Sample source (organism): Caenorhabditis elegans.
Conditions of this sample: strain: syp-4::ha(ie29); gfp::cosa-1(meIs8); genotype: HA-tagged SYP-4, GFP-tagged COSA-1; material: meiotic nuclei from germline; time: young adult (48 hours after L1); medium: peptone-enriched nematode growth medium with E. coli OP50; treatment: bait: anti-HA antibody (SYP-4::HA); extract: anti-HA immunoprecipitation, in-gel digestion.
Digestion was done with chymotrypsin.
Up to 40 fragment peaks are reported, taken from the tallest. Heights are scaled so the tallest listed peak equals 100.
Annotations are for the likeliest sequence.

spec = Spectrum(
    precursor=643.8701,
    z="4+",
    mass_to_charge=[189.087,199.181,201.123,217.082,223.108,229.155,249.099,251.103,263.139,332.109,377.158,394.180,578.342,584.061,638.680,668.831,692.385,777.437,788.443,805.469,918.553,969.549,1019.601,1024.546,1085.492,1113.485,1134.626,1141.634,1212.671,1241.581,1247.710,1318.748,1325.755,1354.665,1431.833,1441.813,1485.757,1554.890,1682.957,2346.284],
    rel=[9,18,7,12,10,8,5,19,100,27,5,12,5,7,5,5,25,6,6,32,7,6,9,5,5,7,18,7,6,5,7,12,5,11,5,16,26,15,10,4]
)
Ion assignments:
y4	578.342
y5 +N	692.385
y6 +I	805.469
y7 +I	918.553
y8 +T	1019.601
y9 +D	1134.626
y10 +I	1247.710
y11 +A	1318.748
y12 +I	1431.833
y21	2346.284
b9	969.549
b11 +TA	1141.634
b13 +IA	1325.755
b15++ +ID	777.437
y6-NH3	788.443
a2	199.181
Proposed peptides:
1. IIGDRQTGKTAIAIDTIINQKRF (prob. 99%)
Cleavages seen: 11 of 22; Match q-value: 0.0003; Species: Caenorhabditis elegans; Measured neutral mass: 2571.451 Da; Order taken from the database: G3-K9, T10-A11, Q20-F23